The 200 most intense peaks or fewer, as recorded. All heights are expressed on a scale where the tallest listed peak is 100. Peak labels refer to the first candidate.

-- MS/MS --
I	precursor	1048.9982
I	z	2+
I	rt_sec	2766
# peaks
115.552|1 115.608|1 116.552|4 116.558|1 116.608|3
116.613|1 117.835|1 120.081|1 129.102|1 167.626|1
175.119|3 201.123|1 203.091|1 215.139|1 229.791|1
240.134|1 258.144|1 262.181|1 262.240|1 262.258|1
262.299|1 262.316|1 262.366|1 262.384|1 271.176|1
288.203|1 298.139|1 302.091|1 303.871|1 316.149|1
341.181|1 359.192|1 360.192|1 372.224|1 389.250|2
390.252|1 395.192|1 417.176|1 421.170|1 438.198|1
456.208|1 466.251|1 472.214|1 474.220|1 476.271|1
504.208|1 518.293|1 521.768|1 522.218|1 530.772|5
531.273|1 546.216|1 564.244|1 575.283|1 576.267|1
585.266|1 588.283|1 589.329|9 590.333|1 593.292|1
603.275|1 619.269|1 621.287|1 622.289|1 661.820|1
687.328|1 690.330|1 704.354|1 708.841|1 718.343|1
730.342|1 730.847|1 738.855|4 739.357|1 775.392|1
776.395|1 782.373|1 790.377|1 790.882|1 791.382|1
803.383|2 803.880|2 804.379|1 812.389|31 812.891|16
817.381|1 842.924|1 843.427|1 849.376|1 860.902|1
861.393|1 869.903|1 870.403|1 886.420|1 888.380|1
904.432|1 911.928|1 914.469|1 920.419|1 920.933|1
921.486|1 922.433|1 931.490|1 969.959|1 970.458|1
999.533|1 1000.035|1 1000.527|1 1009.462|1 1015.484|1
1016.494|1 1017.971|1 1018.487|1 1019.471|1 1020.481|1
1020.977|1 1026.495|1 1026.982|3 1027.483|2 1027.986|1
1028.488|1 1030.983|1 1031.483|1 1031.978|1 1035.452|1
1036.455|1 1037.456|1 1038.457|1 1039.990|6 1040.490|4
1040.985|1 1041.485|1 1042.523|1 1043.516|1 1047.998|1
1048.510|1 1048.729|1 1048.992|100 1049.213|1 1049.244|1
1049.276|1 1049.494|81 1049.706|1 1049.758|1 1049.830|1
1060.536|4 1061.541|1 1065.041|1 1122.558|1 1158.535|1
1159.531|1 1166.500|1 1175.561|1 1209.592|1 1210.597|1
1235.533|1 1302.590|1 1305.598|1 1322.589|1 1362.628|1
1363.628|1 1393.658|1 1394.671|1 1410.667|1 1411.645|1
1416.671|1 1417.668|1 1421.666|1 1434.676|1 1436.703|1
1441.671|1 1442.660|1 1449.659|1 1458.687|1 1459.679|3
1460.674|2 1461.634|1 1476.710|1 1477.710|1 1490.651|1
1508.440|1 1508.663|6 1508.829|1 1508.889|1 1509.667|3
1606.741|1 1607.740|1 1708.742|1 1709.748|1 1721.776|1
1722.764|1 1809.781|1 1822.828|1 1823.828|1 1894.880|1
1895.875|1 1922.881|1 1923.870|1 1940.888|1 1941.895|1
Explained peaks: 120.081 (imm(F)), 175.119 (y1), 201.123 (int. TV), 215.139 (int. TL), 240.134 (b3-H2O), 258.144 (b3), 271.176 (y2-NH3), 288.203 (y2), 298.139 (int. VTD-H2O), 316.149 (int. VTD), 341.181 (b4-H2O), 359.192 (b4), 360.192 (b4+i), 372.224 (y3-NH3), 389.250 (y3), 390.252 (y3+i), 417.176 (int. DFPG), 456.208 (b5-H2O), 472.214 (int. DERA), 474.220 (b5), 518.293 (y4), 521.768 (y9-H2O^2), 530.772 (y9^2), 531.273 (y9^2+i), 546.216 (int. PGFDE), 588.283 (y10^2), 589.329 (y5), 590.333 (y5+i), 593.292 (a6), 603.275 (b6-H2O), 621.287 (b6), 622.289 (b6+i), 661.820 (y11^2), 687.328 (y6-NH3), 690.330 (y12^2), 704.354 (y6), 718.343 (b7), 730.342 (y13-NH3^2), 730.847 (y13-NH3^2+i), 738.855 (y13^2), 739.357 (y13^2+i), 775.392 (y7), 776.395 (y7+i), 803.383 (y14-H2O^2), 803.880 (y14-H2O^2+i), 804.379 (y14-H2O^2+2i), 812.389 (y14^2), 812.891 (y14^2+i), 860.902 (y15-H2O^2), 861.393 (y15-NH3^2), 869.903 (y15^2), 870.403 (y15^2+i), 914.469 (y8-NH3), 920.419 (y16^2), 922.433 (b9), 931.490 (y8), 969.959 (y17^2), 970.458 (y17^2+i), 1009.462 (a10), 1037.456 (b10), 1038.457 (b10+i), 1039.990 (precursor-H2O^2), 1040.490 (precursor-H2O^2+i), 1040.985 (precursor-H2O^2+2i), 1041.485 (precursor-H2O^2+3i), 1042.523 (y9-H2O), 1043.516 (y9-NH3), 1048.992 (precursor^2), 1060.536 (y9), 1061.541 (y9+i), 1158.535 (y10-NH3), 1159.531 (y10-NH3+i), 1166.500 (b11), 1175.561 (y10), 1322.589 (b12), 1362.628 (y12-NH3), 1363.628 (y12-NH3+i), 1458.687 (y13-H2O), 1459.679 (y13-NH3), 1460.674 (y13-NH3+i), 1476.710 (y13), 1477.710 (y13+i), 1490.651 (b14-H2O), 1508.663 (b14), 1509.667 (b14+i), 1606.741 (y14-NH3), 1607.740 (y14-NH3+i), 1708.742 (b16), 1709.748 (b16+i), 1721.776 (y15-NH3), 1809.781 (b17), 1822.828 (y16-NH3), 1823.828 (y16-NH3+i), 1894.880 (a18), 1895.875 (a18+i), 1922.881 (b18), 1923.870 (b18+i)
Rank 1: GTVTDFPGFDERADAETLR
P(correct): 0.99
PTMs: none
Elemental formula: C90H137N25O33
Theoretical neutral mass: 2095.9811 Da
Error: +0.4 ppm
Share of listed intensity explained: 66%
Cleavages seen: 17 of 18
Protein match: Annexin A5 (ANXA5, P08758)
Organism: Homo sapiens
Precursor neutral mass: 2095.982 Da
Order not fixed by the main ion series: G1-T2

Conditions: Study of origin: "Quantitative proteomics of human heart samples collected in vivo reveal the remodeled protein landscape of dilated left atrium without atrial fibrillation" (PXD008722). The sample comes from Homo sapiens. Recorded for this sample: material: right atrium biopsy; clinical group: mitral valve regurgitation; fraction: 1. Proteins were subjected to digestion with trypsin. The instrument was Q Exactive, and the fragmentation method was HCD.